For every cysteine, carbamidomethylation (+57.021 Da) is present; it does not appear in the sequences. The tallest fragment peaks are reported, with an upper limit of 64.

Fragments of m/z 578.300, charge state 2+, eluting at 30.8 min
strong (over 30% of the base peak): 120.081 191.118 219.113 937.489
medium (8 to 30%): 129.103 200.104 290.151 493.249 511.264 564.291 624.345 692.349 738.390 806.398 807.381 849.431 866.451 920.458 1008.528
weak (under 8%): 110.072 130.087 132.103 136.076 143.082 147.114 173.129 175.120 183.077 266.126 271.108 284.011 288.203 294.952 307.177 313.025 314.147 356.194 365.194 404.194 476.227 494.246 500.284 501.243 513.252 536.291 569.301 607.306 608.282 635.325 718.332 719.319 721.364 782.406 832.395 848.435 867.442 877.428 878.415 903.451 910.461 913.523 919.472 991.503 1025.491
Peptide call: FAAQNLHQNL [0.99]
Modified residues: none
Elemental formula: C51H78N16O15
Explained intensity: 69%
Source protein: Integrin-linked kinase-associated serine/threonine phosphatase 2C (ILKAP, Q9H0C8)
Position in protein: 162-171
Protein's organism: Homo sapiens
Residues whose order the peaks leave open: none
Matched peaks: 132.10 -> y1 | 511.26 -> y4 | 624.35 -> y5 | 738.39 -> y6 | 866.45 -> y7 | 937.49 -> y8 | 1008.53 -> y9 | 219.11 -> b2 | 290.15 -> b3 | 782.41 -> b7 | 910.46 -> b8 | 356.19 -> y3-H2O | 721.36 -> y6-NH3 | 849.43 -> y7-NH3 | 920.46 -> y8-NH3 | 991.50 -> y9-NH3 | 191.12 -> a2 | 569.30 -> precursor-H2O(2+) | 143.08 -> internal AA | 200.10 -> internal AQ | 266.13 -> internal HQ | 314.15 -> internal AQN | 365.19 -> internal NLH | 110.07 -> imm H | 120.08 -> imm F

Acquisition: The analysed material came from Homo sapiens. Ion dissociation was performed by HCD.